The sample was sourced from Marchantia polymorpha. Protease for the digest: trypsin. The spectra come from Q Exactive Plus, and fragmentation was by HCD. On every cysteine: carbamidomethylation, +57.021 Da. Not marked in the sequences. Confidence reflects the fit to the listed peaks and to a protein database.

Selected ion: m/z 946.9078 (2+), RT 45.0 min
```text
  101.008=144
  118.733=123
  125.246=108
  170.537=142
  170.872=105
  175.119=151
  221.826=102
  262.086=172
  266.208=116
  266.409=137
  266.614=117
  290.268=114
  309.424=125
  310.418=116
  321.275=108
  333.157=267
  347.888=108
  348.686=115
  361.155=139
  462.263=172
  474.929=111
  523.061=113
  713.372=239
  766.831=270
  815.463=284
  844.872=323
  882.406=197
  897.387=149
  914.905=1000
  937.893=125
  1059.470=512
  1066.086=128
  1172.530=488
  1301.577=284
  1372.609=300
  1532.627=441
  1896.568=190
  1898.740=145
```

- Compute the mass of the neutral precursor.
  By the relation M = (m/z − 1.00728) × 2, M is 1891.801 Da.

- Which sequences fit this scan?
  1. GM[Oxidation]GVCAELCADNHSVTR [almost certain]

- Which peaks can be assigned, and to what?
  914.905 [prec-CH4SO^2] | 1059.470 [y9] | 1172.530 [y10] | 844.872 [y15^2] | 1372.609 [y12] | 1301.577 [y11] | 766.831 [y13^2] | 333.157 [a4] | 713.372 [y6] | 882.406 [y8-NH3] | 262.086 [b3] | 462.263 [y4] | 175.119 [y1] | 361.155 [b4] | 937.893 [prec-H2O^2]